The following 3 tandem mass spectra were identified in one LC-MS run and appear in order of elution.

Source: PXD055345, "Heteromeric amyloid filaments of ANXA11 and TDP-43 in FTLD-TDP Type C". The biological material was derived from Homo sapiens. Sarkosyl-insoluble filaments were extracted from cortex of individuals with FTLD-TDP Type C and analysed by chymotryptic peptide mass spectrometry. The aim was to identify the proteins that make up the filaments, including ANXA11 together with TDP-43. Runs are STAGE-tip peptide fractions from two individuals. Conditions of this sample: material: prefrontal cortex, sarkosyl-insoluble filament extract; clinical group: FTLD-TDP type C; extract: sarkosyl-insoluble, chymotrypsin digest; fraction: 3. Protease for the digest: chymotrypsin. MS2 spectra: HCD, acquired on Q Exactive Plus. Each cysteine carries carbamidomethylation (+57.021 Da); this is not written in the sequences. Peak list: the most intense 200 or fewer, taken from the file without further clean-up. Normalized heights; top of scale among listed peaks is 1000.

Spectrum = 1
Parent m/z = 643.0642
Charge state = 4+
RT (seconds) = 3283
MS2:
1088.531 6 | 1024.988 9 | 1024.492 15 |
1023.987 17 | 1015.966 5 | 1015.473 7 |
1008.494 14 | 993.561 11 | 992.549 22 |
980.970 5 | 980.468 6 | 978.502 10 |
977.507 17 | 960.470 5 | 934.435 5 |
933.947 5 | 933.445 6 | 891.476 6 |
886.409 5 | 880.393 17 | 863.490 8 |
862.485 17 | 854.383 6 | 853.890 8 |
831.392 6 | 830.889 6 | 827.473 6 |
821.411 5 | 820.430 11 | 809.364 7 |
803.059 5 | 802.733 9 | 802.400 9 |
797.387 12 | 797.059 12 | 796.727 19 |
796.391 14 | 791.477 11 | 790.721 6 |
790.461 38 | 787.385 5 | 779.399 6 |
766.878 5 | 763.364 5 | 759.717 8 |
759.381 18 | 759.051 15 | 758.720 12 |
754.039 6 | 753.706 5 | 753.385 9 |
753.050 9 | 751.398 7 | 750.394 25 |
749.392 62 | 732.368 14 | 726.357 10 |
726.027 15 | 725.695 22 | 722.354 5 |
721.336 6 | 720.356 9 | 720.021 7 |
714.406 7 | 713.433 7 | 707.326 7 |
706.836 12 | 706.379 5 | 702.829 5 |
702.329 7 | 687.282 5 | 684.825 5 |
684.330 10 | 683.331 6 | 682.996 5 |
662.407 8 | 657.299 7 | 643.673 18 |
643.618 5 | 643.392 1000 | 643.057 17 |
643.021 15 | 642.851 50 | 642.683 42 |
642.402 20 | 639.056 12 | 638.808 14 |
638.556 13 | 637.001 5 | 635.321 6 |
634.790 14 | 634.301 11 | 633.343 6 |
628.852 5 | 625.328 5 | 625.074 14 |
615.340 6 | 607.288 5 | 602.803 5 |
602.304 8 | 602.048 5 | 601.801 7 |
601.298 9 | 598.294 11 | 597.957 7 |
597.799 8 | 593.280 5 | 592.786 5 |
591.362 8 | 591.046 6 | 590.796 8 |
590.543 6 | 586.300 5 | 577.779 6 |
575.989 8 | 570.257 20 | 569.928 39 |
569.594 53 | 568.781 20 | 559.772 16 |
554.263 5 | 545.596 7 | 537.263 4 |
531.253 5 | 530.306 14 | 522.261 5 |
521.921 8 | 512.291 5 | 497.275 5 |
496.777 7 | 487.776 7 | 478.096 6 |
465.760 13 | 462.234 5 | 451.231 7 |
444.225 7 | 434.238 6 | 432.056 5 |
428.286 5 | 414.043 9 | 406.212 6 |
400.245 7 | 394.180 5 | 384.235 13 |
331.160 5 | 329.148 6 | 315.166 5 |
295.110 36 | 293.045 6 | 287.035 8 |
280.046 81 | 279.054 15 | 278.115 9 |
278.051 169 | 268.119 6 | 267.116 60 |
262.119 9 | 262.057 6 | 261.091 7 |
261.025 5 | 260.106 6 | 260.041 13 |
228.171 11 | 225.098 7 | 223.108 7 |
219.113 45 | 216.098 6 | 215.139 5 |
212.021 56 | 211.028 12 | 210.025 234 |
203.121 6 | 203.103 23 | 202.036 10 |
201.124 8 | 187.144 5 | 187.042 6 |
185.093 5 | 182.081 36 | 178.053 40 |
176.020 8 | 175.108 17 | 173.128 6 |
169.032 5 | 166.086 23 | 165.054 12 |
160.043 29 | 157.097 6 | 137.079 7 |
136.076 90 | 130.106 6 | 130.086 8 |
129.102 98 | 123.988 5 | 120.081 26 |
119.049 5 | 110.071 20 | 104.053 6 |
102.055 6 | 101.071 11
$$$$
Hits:
  YMVKSGLEEKSDSHDIPRVSQY selected as M+1 [0.99]
Monoisotopic mass: 2567.2326 Da | Protein: Heme A synthase COX15 (COX15, Q7KZN9) | Taxon: Homo sapiens
Peak labels:
* 101.071 = Q immonium
* 102.055 = E immonium
* 104.053 = M immonium
* 110.071 = H immonium
* 136.076 = Y immonium
* 137.079 = Y immonium iso1
* 182.081 = y1
* 267.116 = a2
* 268.119 = a2 iso1
* 295.110 = b2
* 315.166 = internal VSQ
* 331.160 = internal KSD
* 394.180 = b3
* 531.253 = b14³⁺
* 554.263 = y14³⁺
* 569.594 = b15³⁺
* 569.928 = b15³⁺ iso1
* 570.257 = b15³⁺ iso2
* 592.786 = y10-NH3²⁺
* 601.298 = y10²⁺
* 601.801 = y10²⁺ iso1
* 602.048 = y21⁴⁺
* 602.304 = y21⁴⁺ iso1
* 607.288 = b16³⁺
* 635.321 = y5-NH3
* 638.556 = precursor-NH3⁴⁺
* 638.808 = precursor-NH3⁴⁺ iso1
* 639.056 = precursor-NH3⁴⁺ iso2
* 682.996 = y18³⁺
* 683.331 = y18³⁺ iso1
* 684.330 = b12²⁺
* 702.329 = y12²⁺
* 702.829 = y12²⁺ iso1
* 725.695 = y19³⁺
* 726.027 = y19³⁺ iso1
* 726.357 = y19³⁺ iso2
* 732.368 = y6-NH3
* 749.392 = y6
* 750.394 = y6 iso1
* 751.398 = y6 iso2
* 753.706 = b20³⁺
* 754.039 = b20³⁺ iso1
* 758.720 = y20³⁺
* 759.051 = y20³⁺ iso1
* 759.381 = y20³⁺ iso2
* 759.717 = y20³⁺ iso3
* 779.399 = b7
* 796.391 = b21³⁺
* 796.727 = b21³⁺ iso1
* 797.059 = b21³⁺ iso2
* 797.387 = b21³⁺ iso3
* 802.400 = y21³⁺
* 802.733 = y21³⁺ iso1
* 830.889 = y14²⁺
* 831.392 = y14²⁺ iso1
* 853.890 = b15²⁺
* 862.485 = y7
* 863.490 = y7 iso1
* 886.409 = y15-H2O²⁺
* 960.470 = y8-NH3
* 977.507 = y8
* 978.502 = y8 iso1
* 980.468 = y17²⁺
* 980.970 = y17²⁺ iso1
* 1015.473 = y18-NH3²⁺
* 1015.966 = y18-NH3²⁺ iso1
* 1023.987 = y18²⁺
* 1024.492 = y18²⁺ iso1
* 1024.988 = y18²⁺ iso2

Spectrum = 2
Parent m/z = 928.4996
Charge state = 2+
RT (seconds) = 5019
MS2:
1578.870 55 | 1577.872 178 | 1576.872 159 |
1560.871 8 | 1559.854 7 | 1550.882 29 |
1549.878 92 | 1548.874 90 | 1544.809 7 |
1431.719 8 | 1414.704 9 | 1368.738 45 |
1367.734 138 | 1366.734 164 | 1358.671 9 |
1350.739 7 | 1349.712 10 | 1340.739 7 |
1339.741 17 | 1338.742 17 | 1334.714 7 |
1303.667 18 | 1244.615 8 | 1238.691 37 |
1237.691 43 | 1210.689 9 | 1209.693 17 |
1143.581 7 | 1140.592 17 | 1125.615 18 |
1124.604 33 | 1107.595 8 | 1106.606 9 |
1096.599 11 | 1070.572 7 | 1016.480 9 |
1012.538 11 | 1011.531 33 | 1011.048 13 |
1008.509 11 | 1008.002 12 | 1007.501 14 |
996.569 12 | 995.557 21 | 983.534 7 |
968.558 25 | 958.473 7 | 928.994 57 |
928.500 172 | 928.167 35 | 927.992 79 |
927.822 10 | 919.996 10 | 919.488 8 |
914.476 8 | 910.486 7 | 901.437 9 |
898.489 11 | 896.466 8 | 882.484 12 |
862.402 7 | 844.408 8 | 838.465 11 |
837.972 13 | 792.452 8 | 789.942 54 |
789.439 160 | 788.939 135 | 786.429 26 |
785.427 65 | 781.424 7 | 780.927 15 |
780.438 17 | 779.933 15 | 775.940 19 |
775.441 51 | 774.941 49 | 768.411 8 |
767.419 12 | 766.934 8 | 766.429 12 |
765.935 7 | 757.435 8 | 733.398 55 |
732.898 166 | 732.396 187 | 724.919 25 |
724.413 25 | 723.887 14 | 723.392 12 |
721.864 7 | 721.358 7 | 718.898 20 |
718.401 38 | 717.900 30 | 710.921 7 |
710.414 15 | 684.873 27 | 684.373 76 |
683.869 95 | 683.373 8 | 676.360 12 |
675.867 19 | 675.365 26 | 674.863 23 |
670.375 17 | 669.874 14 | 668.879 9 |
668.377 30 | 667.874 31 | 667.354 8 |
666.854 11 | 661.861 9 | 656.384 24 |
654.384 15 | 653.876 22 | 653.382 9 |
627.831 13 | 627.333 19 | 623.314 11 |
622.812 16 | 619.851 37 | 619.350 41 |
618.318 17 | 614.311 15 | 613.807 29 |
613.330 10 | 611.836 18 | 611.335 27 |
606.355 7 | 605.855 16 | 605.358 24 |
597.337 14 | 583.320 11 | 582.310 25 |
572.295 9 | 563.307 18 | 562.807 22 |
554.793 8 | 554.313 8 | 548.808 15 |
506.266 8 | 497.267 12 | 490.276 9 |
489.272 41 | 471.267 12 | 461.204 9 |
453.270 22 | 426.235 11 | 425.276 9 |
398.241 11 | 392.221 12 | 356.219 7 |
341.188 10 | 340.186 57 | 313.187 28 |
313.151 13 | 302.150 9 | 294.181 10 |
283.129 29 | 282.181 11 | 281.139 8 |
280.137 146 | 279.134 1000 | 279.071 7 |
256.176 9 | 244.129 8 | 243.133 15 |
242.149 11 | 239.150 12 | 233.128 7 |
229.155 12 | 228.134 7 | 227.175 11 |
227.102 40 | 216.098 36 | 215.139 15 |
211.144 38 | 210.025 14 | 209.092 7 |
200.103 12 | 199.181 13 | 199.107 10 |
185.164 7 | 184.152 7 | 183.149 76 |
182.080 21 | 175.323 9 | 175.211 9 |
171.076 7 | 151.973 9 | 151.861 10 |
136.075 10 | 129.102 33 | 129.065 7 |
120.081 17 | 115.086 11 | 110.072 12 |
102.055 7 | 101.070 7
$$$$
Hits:
  VRTNGKEPELLEPIPY selected as M+1 [0.99]
Monoisotopic mass: 1853.9887 Da | Protein: Large ribosomal subunit protein eL21 (RPL21, P46778) | Taxon: Homo sapiens
Peak labels:
* 102.055 = E immonium
* 136.075 = Y immonium
* 182.080 = y1
* 183.149 = internal PI-CO
* 184.152 = internal PI-CO iso1
* 199.107 = internal EP-CO
* 199.181 = internal LL-CO
* 209.092 = internal EP-H2O
* 211.144 = internal PI
* 215.139 = internal EL-CO
* 216.098 = internal TN
* 227.102 = internal EP
* 227.175 = internal LL
* 239.150 = b2-NH3
* 243.133 = internal EL
* 256.176 = b2
* 279.134 = y2
* 280.137 = y2 iso1
* 281.139 = y2 iso2
* 340.186 = internal PEL
* 341.188 = internal PEL iso1
* 356.219 = internal ELL
* 392.221 = y3
* 453.270 = internal PELL
* 471.267 = b4
* 489.272 = y4
* 490.276 = y4 iso1
* 506.266 = b9²⁺
* 562.807 = b10²⁺
* 563.307 = b10²⁺ iso1
* 582.310 = internal PELLE
* 618.318 = y5
* 619.350 = b11²⁺
* 619.851 = b11²⁺ iso1
* 656.384 = b6
* 674.863 = b12-H2O²⁺
* 675.365 = b12-H2O²⁺ iso1
* 675.867 = b12-H2O²⁺ iso2
* 683.869 = b12²⁺
* 684.373 = b12²⁺ iso1
* 684.873 = b12²⁺ iso2
* 723.392 = b13-H2O²⁺
* 723.887 = b13-NH3²⁺
* 732.396 = b13²⁺
* 732.898 = b13²⁺ iso1
* 733.398 = b13²⁺ iso2
* 757.435 = a7
* 767.419 = b7-H2O
* 779.933 = b14-H2O²⁺
* 780.438 = b14-H2O²⁺ iso1
* 785.427 = b7
* 786.429 = b7 iso1
* 788.939 = b14²⁺
* 789.439 = b14²⁺ iso1
* 789.942 = b14²⁺ iso2
* 882.484 = b8
* 919.488 = precursor-NH3²⁺
* 919.996 = precursor-NH3²⁺ iso1
* 983.534 = a9
* 1011.531 = b9
* 1012.538 = b9 iso1
* 1070.572 = y9
* 1106.606 = b10-H2O
* 1124.604 = b10
* 1125.615 = b10 iso1
* 1209.693 = a11
* 1210.689 = a11 iso1
* 1237.691 = b11
* 1238.691 = b11 iso1
* 1338.742 = a12
* 1339.741 = a12 iso1
* 1340.739 = a12 iso2
* 1349.712 = b12-NH3
* 1366.734 = b12
* 1367.734 = b12 iso1
* 1368.738 = b12 iso2
* 1548.874 = a14
* 1549.878 = a14 iso1
* 1550.882 = a14 iso2
* 1559.854 = b14-NH3
* 1576.872 = b14
* 1577.872 = b14 iso1
* 1578.870 = b14 iso2

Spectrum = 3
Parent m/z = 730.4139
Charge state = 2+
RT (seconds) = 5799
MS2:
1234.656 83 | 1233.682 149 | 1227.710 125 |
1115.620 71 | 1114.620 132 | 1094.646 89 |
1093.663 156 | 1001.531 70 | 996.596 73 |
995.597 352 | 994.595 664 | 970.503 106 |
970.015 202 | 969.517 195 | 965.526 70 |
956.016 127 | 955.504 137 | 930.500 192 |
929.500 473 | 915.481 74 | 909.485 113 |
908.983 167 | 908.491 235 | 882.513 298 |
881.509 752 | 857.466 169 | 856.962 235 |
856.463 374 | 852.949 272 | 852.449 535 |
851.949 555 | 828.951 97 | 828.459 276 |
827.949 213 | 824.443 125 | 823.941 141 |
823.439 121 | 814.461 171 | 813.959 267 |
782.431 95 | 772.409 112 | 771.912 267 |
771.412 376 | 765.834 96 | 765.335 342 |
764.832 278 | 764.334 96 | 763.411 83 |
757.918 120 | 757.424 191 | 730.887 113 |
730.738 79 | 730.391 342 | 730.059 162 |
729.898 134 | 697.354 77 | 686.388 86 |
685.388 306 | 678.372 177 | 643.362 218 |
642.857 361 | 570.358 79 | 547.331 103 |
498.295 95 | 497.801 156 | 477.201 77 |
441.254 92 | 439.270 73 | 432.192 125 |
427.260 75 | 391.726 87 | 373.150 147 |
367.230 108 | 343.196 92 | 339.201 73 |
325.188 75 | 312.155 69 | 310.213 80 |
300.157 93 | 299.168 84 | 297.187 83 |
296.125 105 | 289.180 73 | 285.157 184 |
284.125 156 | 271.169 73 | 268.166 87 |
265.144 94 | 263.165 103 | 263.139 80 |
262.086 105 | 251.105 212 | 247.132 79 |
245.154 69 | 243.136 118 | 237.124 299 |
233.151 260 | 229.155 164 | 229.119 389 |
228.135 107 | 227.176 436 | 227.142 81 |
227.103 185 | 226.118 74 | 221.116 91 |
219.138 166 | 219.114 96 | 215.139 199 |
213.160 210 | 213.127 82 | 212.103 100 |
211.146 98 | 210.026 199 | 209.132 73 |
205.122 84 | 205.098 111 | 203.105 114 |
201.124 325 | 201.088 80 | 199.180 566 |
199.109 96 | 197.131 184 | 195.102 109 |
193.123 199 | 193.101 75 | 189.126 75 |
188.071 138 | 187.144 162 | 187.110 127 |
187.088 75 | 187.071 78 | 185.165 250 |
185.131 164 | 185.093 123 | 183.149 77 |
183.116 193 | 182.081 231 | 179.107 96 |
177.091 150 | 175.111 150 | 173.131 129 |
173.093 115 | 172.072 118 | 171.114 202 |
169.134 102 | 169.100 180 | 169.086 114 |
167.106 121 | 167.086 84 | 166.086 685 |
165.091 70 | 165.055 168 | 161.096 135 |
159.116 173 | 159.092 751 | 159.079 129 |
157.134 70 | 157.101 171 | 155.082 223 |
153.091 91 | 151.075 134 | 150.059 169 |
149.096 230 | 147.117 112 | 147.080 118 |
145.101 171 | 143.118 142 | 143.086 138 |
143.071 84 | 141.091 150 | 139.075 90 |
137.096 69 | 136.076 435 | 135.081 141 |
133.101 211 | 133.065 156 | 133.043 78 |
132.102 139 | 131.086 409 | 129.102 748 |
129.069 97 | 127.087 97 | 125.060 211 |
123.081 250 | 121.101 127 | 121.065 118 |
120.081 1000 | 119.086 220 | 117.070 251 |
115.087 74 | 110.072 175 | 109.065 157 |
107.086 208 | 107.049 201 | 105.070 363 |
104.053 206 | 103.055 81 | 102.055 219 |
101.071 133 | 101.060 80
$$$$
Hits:
  KAGLTVDPVIVEAF selected as M+1 [0.90]
Monoisotopic mass: 1457.8130 Da | Protein: Phosphatidylinositol 4-kinase alpha (PI4KA, P42356) | Taxon: Homo sapiens
Peak labels:
* 102.055 = E immonium
* 120.081 = F immonium
* 166.086 = y1
* 219.114 = y2-H2O
* 237.124 = y2
* 343.196 = b7²⁺
* 391.726 = b8²⁺
* 441.254 = b9²⁺
* 497.801 = b10²⁺
* 547.331 = b11²⁺
* 570.358 = b6
* 685.388 = b7
* 686.388 = b7 iso1
* 881.509 = b9
* 882.513 = b9 iso1
* 994.595 = b10
* 995.597 = b10 iso1
* 996.596 = b10 iso2
* 1093.663 = b11